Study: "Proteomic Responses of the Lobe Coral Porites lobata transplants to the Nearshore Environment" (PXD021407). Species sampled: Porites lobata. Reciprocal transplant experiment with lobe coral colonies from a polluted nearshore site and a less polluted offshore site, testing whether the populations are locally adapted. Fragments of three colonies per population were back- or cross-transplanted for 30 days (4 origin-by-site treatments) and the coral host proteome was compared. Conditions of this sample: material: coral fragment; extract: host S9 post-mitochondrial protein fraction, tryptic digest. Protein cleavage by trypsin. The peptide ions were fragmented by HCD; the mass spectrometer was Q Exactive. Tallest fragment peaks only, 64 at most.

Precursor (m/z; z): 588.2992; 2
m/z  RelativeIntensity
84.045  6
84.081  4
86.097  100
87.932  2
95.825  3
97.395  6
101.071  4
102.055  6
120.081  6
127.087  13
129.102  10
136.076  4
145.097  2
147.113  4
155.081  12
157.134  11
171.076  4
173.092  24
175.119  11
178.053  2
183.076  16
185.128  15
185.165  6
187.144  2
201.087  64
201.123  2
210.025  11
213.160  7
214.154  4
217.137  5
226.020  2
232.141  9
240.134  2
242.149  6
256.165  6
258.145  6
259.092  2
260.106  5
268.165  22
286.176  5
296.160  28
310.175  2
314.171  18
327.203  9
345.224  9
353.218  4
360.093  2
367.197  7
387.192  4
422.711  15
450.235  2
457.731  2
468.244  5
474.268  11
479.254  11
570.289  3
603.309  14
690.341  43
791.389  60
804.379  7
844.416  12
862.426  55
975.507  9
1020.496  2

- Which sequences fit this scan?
  EAIATSEELGR, probability 0.99

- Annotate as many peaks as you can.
  84.05 [Imm-E-18], 86.10 [Imm-L/I], 102.06 [a1], 157.13 [int. AI-28], 173.09 [a2], 175.12 [y1], 183.08 [b2-18], 185.13 [int. AI], 201.09 [b2], 232.14 [y2], 256.17 [int. AIA], 259.09 [int. EE], 286.18 [a3], 296.16 [b3-18], 314.17 [b3], 345.22 [y3], 367.20 [b4-18], 387.19 [y7-18^2], 422.71 [y8-18^2], 468.24 [b5-18], 474.27 [y4], 479.25 [y9-18^2], 603.31 [y5], 690.34 [y6], 791.39 [y7], 844.42 [y8-18], 862.43 [y8], 975.51 [y9]